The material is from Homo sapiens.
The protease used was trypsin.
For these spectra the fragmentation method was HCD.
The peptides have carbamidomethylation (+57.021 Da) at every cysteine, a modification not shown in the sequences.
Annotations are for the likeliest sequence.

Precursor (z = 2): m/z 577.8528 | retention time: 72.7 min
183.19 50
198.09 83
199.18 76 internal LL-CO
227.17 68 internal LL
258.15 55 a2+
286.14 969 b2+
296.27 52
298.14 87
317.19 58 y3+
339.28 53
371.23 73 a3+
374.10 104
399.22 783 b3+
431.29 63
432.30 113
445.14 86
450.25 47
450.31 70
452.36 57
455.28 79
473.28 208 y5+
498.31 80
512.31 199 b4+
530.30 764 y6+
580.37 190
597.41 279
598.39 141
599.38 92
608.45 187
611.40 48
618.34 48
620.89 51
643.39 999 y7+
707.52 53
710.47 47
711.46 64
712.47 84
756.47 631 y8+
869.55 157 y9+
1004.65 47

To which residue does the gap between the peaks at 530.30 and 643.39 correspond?
gap=113.09; residue=leucine or isoleucine (L/I); residue mass=113.08

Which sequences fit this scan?
[Carbamyl]-ELLIIGGVAAR
Est. probability: 90%
Other contenders: none close

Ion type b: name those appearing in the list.
b2, b3 and b4.

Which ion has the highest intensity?
m/z: 643.39 | Ion: y7+ | Description: the last 7 residues (IGGVAAR), charge 1+